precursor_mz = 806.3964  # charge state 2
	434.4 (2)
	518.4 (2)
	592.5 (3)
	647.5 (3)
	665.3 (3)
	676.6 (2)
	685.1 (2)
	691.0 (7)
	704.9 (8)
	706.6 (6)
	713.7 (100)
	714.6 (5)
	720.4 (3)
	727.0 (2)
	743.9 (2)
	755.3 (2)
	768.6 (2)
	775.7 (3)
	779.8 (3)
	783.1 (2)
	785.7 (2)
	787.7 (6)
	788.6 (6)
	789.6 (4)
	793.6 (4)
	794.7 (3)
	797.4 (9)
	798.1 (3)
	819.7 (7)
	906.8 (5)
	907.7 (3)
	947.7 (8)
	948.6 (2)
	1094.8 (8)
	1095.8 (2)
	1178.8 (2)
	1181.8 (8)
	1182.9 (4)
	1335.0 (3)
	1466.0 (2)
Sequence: GEPFSFQLNSAGVMK
Conf.: 99%
PTMs: none; Share of listed intensity explained: 71%; Bonds covered: 10 of 14; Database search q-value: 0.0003; Observed mass: 1610.778 Da; Residues whose order the peaks leave open: G1-E2, P3-F4, S10-A11, G12-V13
Ions assigned:
y4	434.4
b5	518.4
y6	592.5
b6-H2O	647.5
y7	706.6
y13++	713.7
b7-H2O	775.7
b7	793.6
parent-H2O++	797.4
y8	819.7
y9	947.7
y9 isotope	948.6
y10	1094.8
y10 isotope	1095.8
b11	1178.8
y11	1181.8
y11 isotope	1182.9
b13	1335.0
b14	1466.0

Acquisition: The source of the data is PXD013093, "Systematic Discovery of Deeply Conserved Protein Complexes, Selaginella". The origin of the sample is Selaginella moellendorffii. Conditions of this sample: run type: fraction series; material: green tissue; extract: native protein extract, size exclusion chromatography; fraction: SEC fraction 30. The protein sample was treated with trypsin for digestion. Instrument = Orbitrap Fusion Lumos. Fragment m/z values are accurate only to about 0.5.